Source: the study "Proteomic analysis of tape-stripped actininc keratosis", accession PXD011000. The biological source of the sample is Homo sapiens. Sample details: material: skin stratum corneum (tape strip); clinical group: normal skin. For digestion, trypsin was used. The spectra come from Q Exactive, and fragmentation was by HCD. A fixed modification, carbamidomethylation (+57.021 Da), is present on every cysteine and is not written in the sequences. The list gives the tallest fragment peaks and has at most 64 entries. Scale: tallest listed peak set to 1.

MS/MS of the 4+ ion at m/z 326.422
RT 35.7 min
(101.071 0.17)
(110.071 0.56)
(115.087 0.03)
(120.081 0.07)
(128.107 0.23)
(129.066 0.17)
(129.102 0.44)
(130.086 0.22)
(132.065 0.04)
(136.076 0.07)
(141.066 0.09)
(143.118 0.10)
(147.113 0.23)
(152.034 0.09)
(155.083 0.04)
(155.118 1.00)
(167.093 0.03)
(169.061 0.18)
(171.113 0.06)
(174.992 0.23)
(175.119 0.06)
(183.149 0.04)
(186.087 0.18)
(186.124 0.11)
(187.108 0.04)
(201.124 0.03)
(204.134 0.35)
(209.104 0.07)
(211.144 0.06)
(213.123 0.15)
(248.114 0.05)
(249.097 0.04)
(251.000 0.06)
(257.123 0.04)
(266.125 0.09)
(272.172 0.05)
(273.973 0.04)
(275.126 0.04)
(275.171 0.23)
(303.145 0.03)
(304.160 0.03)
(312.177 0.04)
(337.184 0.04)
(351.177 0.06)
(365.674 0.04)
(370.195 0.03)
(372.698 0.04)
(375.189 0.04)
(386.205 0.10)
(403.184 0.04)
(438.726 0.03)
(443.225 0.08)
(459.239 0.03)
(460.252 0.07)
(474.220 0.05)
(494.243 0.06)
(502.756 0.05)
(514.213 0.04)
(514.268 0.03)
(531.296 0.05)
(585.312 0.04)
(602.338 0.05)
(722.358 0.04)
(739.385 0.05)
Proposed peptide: LGQGAHHAAGQAGK - 99%
Matched intensity: 47%
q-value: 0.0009
Protein match: Suprabasin (SBSN, Q6UWP8)
Protein's organism: Homo sapiens
Order taken from the database: L1-G2, G4-A5, G10-Q11
Peak identities:
| m/z | ion |
|---|---|
| 101.07 | immonium Q |
| 110.07 | immonium H |
| 129.10 | y1-H2O+ |
| 130.09 | y1-NH3+ |
| 143.12 | a2+ |
| 147.11 | y1+ |
| 171.11 | b2+ |
| 186.12 | y2-H2O+ |
| 187.11 | y2-NH3+ |
| 204.13 | y2+ |
| 257.12 | internal QGA |
| 266.13 | internal GAH |
| 275.17 | y3+ |
| 351.18 | b7++ |
| 370.20 | y8++ |
| 386.21 | y4-NH3+ |
| 403.18 | internal GAHH |
| 438.73 | y9++ |
| 443.23 | y5-NH3+ |
| 460.25 | y5+ |
| 494.24 | y11-NH3++ |
| 502.76 | y11++ |
| 514.27 | y6-NH3+ |
| 722.36 | y8-NH3+ |
| 739.39 | y8+ |